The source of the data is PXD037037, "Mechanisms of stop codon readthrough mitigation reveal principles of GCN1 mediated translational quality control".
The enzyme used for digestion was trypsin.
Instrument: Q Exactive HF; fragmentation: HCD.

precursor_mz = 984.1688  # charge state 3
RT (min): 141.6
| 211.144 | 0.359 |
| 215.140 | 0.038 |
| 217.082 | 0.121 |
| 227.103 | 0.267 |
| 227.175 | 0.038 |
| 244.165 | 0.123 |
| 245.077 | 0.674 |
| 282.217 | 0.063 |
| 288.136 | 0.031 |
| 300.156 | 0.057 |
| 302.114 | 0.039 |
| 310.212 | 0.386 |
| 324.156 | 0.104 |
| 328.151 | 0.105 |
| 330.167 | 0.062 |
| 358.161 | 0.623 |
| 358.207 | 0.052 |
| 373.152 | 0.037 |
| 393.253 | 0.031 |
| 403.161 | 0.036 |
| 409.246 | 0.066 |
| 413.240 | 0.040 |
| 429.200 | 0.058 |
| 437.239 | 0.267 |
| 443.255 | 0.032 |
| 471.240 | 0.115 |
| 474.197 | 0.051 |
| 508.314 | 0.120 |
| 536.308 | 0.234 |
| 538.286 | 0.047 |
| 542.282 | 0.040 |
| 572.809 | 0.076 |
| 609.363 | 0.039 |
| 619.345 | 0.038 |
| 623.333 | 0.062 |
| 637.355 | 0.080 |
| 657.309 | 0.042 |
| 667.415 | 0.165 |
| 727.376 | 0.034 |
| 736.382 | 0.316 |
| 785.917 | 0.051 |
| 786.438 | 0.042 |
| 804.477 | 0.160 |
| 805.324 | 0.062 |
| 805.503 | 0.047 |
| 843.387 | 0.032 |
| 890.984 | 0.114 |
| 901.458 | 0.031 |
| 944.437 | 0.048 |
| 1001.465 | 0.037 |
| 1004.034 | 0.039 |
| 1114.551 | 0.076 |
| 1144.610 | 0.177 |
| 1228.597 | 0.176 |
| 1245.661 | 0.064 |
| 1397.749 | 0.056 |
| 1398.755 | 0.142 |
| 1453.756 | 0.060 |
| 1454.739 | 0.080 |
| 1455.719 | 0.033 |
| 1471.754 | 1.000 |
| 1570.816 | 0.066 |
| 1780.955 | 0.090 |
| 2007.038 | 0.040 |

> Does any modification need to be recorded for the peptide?
No modification to report.

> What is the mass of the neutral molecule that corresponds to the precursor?
Computed: 2949.485 Da. Method: (m/z − 1.00728) × 3.

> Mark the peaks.
244.165 (y2) | 358.207 (y3) | 667.415 (y6) | 804.477 (y7) | 1144.610 (y10) | 572.809 (y10(2+)) | 1245.661 (y11) | 623.333 (y11(2+)) | 1471.754 (y13) | 736.382 (y13(2+)) | 1570.816 (y14) | 785.917 (y14(2+)) | 1780.955 (y16) | 890.984 (y16(2+)) | 2007.038 (y18) | 1004.034 (y18(2+)) | 245.077 (b2) | 358.161 (b3) | 471.240 (b4) | 542.282 (b5) | 657.309 (b6) | 843.387 (b7) | 944.437 (b8) | 1453.756 (y13-H2O) | 1454.739 (y13-NH3) | 727.376 (y13-H2O(2+)) | 217.082 (a2) | 330.167 (a3) | 211.144 (internal PL) | 227.103 (internal PE) | 227.175 (internal LI) | 288.136 (internal WT) | 300.156 (internal IAD) | 302.114 (internal DW) | 310.212 (internal PLV) | 324.156 (internal PEP) | 328.151 (internal TPE) | 373.152 (internal ADW) | 403.161 (internal DWT) | 413.240 (internal LIAD) | 437.239 (internal PEPL) | 474.197 (internal ADWT) | 536.308 (internal PEPLV) | 637.355 (internal PLVPET)

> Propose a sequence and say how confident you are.
1. DELIADWTPEPLVPETPQDHPVLNPK - 99%

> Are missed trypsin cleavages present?
None.